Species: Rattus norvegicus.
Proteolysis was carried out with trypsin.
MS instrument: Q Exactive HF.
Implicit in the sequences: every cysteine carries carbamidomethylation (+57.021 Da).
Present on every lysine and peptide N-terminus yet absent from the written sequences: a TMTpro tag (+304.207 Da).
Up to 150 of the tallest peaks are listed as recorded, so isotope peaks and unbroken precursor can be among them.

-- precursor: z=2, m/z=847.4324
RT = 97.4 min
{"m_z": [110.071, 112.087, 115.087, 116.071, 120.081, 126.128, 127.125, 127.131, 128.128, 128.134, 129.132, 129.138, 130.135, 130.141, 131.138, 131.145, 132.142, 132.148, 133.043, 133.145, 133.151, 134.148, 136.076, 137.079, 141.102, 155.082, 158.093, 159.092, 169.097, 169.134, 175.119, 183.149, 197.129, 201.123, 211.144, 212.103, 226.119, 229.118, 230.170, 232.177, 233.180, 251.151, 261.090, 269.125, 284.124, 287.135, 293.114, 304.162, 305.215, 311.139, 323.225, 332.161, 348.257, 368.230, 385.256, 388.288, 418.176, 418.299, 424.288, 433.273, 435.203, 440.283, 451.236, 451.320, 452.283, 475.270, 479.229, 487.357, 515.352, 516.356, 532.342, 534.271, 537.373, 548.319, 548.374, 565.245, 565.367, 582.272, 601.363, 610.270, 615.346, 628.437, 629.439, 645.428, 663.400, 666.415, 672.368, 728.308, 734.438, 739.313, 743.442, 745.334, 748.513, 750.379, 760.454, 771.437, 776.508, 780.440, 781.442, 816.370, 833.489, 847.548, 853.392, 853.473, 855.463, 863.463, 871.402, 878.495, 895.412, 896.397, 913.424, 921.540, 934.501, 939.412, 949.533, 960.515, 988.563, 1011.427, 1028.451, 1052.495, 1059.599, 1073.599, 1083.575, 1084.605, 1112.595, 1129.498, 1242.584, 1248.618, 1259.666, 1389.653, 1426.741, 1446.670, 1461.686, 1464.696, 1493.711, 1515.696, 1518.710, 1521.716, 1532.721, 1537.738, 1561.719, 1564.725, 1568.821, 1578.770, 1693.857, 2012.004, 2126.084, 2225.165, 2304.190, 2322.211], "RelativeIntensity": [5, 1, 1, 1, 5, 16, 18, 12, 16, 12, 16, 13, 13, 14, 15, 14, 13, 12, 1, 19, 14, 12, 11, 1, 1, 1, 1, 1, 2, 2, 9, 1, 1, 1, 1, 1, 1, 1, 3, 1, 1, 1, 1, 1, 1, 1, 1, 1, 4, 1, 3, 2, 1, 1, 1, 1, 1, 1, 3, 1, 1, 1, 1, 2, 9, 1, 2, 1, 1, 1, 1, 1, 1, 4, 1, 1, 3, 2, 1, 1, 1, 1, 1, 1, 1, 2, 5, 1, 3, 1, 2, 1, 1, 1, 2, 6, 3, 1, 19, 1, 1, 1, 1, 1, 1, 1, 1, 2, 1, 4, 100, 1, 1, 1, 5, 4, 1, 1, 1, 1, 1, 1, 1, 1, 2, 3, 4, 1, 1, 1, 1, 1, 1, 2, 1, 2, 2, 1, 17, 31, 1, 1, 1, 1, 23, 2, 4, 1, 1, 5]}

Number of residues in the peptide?
11 residues in total.

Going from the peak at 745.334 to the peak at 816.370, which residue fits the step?
The gap amounts to 71.036; the matching residue is alanine (A) at residue mass 71.037.

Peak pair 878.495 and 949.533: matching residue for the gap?
The gap is 71.038, which matches alanine (A), residue mass 71.037.

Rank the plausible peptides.
FITDPAYFMER - 99%

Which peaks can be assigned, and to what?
[(913.424, "y7"), (1693.857, "prec"), (133.145, "reporter"), (781.442, "b4"), (127.125, "reporter"), (126.128, "reporter"), (128.128, "reporter"), (129.132, "reporter"), (131.138, "reporter"), (130.141, "reporter"), (133.151, "reporter"), (131.145, "reporter"), (132.142, "reporter"), (130.135, "reporter"), (129.138, "reporter"), (127.131, "reporter"), (132.148, "reporter"), (134.148, "reporter"), (128.134, "reporter"), (136.076, "imm. Y"), (452.283, "b1"), (175.119, "y1"), (949.533, "b6"), (120.081, "imm. F"), (896.397, "y7-NH3"), (305.215, "whole tag"), (1242.584, "y10"), (565.367, "b2"), (424.288, "a1"), (1129.498, "y9"), (332.161, "int PAY"), (479.229, "int PAYF"), (582.272, "y4"), (1112.595, "b7"), (169.097, "int PA"), (666.415, "b3"), (878.495, "b5"), (739.313, "int PAYFME"), (418.176, "y3-NH3"), (1028.451, "y8"), (895.412, "y7-H2O"), (287.135, "y2-NH3"), (158.093, "y1-NH3"), (1259.666, "b8"), (610.270, "int PAYFM"), (728.308, "y5-NH3"), (1011.427, "y8-NH3"), (745.334, "y5"), (137.079, "imm. Y isotope"), (304.162, "y2"), (435.203, "y3"), (112.087, "imm. R-NH3"), (141.102, "int PA-CO"), (537.373, "a2"), (311.139, "int YF"), (261.090, "int ME"), (921.540, "a6"), (1084.605, "a7"), (284.124, "int DPA"), (816.370, "y6")]

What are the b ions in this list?
b1, b2, b3, b4, b5, b6, b7 and b8.

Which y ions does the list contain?
y1, y2, y3, y4, y5, y6, y7, y8, y9 and y10.

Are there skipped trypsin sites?
No missed cleavages.

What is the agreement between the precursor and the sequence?
Since the calculated m/z is 847.4326, the error works out to -0.2 ppm.